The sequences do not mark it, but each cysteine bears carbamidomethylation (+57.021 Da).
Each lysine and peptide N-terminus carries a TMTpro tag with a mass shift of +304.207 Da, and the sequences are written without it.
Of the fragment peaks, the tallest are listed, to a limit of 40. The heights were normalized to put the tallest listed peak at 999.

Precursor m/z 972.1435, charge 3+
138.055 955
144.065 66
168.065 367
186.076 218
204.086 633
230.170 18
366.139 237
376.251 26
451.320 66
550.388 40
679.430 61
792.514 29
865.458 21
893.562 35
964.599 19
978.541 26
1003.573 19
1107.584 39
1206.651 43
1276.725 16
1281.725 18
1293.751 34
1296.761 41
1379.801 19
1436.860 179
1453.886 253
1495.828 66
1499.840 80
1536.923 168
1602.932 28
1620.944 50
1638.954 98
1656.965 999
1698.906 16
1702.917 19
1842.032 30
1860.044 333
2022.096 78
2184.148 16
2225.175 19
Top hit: AN[+1460.5288]ATIEVK
Estimated confidence: 90%
Modified residues: an N-glycan of composition HexNAc4Hex4 on N2 | Calculated monoisotopic mass: 2913.4085 Da | Precursor mass error: +0.1 ppm | Share of listed intensity explained: 81% | Taxon: Rattus norvegicus
Fragment ions:
138.055 955 ox HexNAc fragment
144.065 66 ox HexNAc fragment
168.065 367 ox HexNAc-2H2O
186.076 218 ox HexNAc-H2O
204.086 633 ox HexNAc
230.170 18 unassigned
366.139 237 ox HexHexNAc
376.251 26 b1
451.320 66 y1
550.388 40 y2
679.430 61 y3
792.514 29 y4
865.458 21 unassigned
893.562 35 y5
964.599 19 y6
978.541 26 unassigned
1003.573 19 b7
1107.584 39 unassigned
1206.651 43 unassigned
1276.725 16 unassigned
1281.725 18 unassigned
1293.751 34 unassigned
1296.761 41 unassigned
1379.801 19 unassigned
1436.860 179 unassigned
1453.886 253 Y0
1495.828 66 unassigned
1499.840 80 unassigned
1536.923 168 unassigned
1602.932 28 unassigned
1620.944 50 unassigned
1638.954 98 unassigned
1656.965 999 Y1
1698.906 16 unassigned
1702.917 19 unassigned
1842.032 30 unassigned
1860.044 333 Y2
2022.096 78 Y3
2184.148 16 Y4
2225.175 19 unassigned

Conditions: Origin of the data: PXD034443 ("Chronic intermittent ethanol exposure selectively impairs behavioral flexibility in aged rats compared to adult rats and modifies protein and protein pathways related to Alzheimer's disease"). The sample is from Rattus norvegicus. Proteolysis was carried out with trypsin. The instrument in this experiment was Q Exactive HF.